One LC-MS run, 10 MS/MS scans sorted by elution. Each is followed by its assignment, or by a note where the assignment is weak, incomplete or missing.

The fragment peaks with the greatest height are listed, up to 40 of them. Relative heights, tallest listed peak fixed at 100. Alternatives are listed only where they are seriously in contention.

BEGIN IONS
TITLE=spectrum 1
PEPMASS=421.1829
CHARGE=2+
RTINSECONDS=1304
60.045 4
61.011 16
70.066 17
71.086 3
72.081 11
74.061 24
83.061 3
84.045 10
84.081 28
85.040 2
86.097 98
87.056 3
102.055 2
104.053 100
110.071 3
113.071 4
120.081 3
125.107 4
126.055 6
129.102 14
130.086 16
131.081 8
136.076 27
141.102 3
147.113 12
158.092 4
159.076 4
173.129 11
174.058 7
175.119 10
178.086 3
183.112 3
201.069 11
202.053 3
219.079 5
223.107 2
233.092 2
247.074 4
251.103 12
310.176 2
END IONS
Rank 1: unidentified
Measured neutral mass: 840.351 Da

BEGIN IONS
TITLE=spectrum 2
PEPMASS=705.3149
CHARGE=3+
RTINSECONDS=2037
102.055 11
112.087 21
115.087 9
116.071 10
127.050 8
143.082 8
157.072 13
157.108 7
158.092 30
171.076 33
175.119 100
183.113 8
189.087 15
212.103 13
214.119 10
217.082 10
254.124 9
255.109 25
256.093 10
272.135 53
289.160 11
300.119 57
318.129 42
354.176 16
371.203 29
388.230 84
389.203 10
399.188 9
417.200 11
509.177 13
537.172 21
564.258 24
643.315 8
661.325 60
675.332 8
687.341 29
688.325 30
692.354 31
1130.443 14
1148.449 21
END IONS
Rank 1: no confident match
Measured neutral mass: 2112.923 Da

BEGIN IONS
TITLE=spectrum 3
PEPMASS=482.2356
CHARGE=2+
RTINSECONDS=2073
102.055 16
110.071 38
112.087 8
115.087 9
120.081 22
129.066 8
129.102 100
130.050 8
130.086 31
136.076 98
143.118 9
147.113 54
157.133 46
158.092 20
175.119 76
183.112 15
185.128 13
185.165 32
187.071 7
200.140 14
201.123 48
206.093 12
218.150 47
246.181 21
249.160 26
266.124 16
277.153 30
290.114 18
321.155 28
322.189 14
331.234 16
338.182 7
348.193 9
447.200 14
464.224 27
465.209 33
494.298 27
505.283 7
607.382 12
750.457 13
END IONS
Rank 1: no reliable match
Measured neutral mass: 962.457 Da

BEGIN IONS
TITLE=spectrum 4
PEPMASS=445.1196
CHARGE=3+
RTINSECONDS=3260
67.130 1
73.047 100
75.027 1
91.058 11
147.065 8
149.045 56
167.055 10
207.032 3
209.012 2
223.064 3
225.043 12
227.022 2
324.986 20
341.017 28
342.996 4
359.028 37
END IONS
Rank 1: no confident match
Measured neutral mass: 1332.337 Da

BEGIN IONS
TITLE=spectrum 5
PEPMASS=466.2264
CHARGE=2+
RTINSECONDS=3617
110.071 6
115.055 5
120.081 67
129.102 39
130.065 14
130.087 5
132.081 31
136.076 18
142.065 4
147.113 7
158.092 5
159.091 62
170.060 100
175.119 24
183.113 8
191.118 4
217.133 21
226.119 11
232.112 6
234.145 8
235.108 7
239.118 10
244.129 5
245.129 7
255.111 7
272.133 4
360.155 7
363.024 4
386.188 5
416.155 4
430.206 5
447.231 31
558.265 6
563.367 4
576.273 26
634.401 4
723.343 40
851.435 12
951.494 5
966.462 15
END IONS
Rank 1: unassigned
Measured neutral mass: 930.438 Da
A peptide near this m/z would explain some peaks: WPFDKFESANR, charge 3, m/z 466.23; its peaks: y1 = 175.119, y4 = 447.231, y5 = 576.273, y6 = 723.343, y7 = 851.435, y8 = 966.462

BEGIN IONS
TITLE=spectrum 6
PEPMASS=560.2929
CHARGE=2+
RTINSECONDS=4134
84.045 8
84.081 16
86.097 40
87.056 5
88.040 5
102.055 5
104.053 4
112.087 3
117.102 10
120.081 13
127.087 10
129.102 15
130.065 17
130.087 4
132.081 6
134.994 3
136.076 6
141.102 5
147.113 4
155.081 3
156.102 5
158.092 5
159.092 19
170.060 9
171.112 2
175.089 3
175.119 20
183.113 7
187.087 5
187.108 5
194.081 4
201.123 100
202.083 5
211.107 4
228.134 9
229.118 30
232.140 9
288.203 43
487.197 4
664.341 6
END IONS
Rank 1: DIVQNFDIR
Match probability: 50%
Measured neutral mass: 1118.571 Da
Peak labels: a2 = 201.123, y2 = 288.203, imm L/I = 86.097, b2 = 229.118, y1 = 175.119, imm F = 120.081, internal VQ = 228.134, imm Q-NH3 = 84.045, y5 = 664.341, y1-NH3 = 158.092, a1 = 88.040, imm N = 87.056, b2-H2O = 211.107, imm R-NH3 = 112.087

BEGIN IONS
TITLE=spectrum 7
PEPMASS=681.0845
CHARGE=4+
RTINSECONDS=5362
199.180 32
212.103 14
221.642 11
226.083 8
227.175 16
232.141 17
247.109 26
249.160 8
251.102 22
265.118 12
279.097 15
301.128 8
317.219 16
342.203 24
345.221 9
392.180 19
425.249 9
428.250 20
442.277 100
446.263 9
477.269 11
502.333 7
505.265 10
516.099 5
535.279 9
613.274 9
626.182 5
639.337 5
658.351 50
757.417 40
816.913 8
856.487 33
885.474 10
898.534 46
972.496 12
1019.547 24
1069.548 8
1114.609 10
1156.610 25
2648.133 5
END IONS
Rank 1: no confident match
Measured neutral mass: 2720.309 Da

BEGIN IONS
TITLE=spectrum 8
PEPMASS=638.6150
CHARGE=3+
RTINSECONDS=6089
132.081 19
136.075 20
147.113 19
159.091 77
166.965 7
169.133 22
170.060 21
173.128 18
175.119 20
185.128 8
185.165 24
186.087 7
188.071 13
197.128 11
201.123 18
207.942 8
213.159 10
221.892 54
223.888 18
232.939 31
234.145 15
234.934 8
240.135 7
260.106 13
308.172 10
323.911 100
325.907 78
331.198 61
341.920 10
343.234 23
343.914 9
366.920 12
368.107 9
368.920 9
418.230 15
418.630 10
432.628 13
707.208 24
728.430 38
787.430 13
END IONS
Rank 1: unknown
Measured neutral mass: 1912.823 Da

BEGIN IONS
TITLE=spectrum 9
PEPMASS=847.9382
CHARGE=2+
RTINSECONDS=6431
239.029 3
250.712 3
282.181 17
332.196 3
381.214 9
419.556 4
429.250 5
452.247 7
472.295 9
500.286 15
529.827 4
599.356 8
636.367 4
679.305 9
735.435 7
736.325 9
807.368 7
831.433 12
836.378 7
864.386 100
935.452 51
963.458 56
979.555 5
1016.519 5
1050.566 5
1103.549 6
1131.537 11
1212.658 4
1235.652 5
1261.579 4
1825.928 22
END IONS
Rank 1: none found
Measured neutral mass: 1693.862 Da
A peptide near this m/z would explain some peaks: RTYEEGAGVPALFAVFQDVTGEAKDVALAYAK, charge 4, m/z 847.44; its peaks: y3 = 381.214, y4 = 452.247, y6 = 636.367, b5 = 679.305, y7 = 735.435, b6 = 736.325, b7 = 807.368, b8 = 864.386, b9 = 963.458, b11 = 1131.537, y17 = 1825.928

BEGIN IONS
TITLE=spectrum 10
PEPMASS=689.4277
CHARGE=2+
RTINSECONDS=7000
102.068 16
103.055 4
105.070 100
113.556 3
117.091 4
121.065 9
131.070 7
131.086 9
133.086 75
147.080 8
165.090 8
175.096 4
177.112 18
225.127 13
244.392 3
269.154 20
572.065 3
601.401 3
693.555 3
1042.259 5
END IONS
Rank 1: unassigned
Measured neutral mass: 1376.841 Da

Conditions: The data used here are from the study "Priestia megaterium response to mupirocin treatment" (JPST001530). Taxon: Priestia megaterium NBRC 15308 = ATCC 14581. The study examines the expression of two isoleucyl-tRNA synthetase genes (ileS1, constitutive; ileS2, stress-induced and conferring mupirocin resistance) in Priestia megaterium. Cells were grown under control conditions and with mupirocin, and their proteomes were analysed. Sample details: strain: NBRC 15308 (ATCC 14581). The enzyme used for digestion was trypsin. Run on Q Exactive.